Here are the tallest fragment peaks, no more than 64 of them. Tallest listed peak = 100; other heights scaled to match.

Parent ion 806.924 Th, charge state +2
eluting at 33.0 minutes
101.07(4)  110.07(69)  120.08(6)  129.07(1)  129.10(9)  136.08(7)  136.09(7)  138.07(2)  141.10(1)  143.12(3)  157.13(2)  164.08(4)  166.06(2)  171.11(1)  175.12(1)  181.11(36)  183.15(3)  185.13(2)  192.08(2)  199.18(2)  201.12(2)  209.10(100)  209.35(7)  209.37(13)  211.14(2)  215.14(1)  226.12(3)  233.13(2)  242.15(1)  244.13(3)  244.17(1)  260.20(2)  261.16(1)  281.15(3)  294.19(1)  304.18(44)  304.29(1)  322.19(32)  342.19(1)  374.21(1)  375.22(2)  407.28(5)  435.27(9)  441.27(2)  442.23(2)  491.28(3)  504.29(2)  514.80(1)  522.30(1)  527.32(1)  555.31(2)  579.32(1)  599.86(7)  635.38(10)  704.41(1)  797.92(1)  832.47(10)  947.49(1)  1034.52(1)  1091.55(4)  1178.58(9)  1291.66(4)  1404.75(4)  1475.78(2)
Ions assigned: 281.15 = y2 | 491.28 = y4 | 704.41 = y6 | 832.47 = y7 | 947.49 = y8 | 1034.52 = y9 | 1091.55 = y10 | 1178.58 = y11 | 1291.66 = y12 | 1404.75 = y13 | 1475.78 = y14 | 209.10 = b2 | 322.19 = b3 | 435.27 = b4 | 522.30 = b5 | 579.32 = b6 | 304.18 = b3-H2O | 504.29 = b5-H2O | 181.11 = a2 | 294.19 = a3 | 407.28 = a4 | 797.92 = precursor-H2O 2+ | 157.13 = internal-AL-CO | 183.15 = internal-PL-CO | 185.13 = internal-AL | 201.12 = internal-IS | 211.14 = internal-PL | 342.19 = internal-QGR | 374.21 = internal-PLY | 101.07 = imm(Q) | 110.07 = imm(H) | 136.08 = imm(Y)
Best match: HALISGSDQGRPLYV
Confidence: 0.99
Alternatives: n/a
Bonds covered: 11 of 14
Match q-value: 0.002
Termini: one end was not made by the enzyme
Residues the ladder does not order: G10-R11, P12-L13, Y14-V15

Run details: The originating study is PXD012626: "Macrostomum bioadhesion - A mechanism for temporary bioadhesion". The sample material stems from Macrostomum lignano. Sample conditions: strain: DV1. Proteins were digested with trypsin. Acquisition: HCD on Q Exactive.